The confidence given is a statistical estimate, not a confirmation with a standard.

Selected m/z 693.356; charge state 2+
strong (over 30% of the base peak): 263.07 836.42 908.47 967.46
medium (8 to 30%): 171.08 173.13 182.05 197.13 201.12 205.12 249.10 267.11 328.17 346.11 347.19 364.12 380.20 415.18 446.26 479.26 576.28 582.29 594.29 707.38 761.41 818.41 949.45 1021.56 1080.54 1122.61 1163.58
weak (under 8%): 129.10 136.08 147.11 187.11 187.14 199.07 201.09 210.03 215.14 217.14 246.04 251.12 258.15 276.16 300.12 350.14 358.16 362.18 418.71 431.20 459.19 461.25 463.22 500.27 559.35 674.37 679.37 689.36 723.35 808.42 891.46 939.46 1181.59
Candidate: EHIVDLEMLTVS (firm)
PTMs: none
Share of listed intensity explained: 56%
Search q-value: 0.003
Taxon: Homo sapiens
Measured neutral mass: 1384.697 Da
Peptide ends: one end was not made by the enzyme
Fragment assignments: y2 at 205.12, b2 at 267.11, b3 at 380.20, b4 at 479.26, b5 at 594.29, b6 at 707.38, b7 at 836.42, b7(2+) at 418.71, b8 at 967.46, b9 at 1080.54, b10 at 1181.59, y2-H2O at 187.11, b2-H2O at 249.10, b3-H2O at 362.18, b4-H2O at 461.25, b5-H2O at 576.28, b6-H2O at 689.36, b7-H2O at 818.41, b8-H2O at 949.45, b10-H2O at 1163.58, b10-H2O(2+) at 582.29, a7 at 808.42, a8 at 939.46, internal TV-CO at 173.13, internal LT-CO at 187.14, internal LT-H2O at 197.13, internal TV at 201.12, internal LT at 215.14, internal DLE at 358.16

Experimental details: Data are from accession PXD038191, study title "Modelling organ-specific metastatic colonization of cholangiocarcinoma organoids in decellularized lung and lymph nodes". Sample origin: Homo sapiens. Recorded for this sample: material: decellularized lung tissue. The protein sample was treated with trypsin for digestion. Fragment spectra were generated by HCD and measured on Orbitrap Fusion Lumos.